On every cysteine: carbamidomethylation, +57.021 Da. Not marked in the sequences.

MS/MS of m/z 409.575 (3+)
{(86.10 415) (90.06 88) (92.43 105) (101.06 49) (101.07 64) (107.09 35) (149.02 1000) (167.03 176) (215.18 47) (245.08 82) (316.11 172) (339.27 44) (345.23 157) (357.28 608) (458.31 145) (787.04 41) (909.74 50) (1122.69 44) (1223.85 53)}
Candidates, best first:
  DEALVQLLLGR - 90%
Explained intensity: 31% | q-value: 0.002 | Protein's organism: Mus musculus | Measured neutral mass: 1225.703 Da | Residues whose order the peaks leave open: D1-E2, L4-L7, L9-R11
Peak labels:
86.10 → imm L/I
101.07 → imm Q
245.08 → b2
316.11 → b3
345.23 → y3
458.31 → y4

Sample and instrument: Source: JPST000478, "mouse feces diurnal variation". The sample material stems from Mus musculus. Protein digestion was performed with trypsin. Tandem mass spectra were obtained on Q Exactive.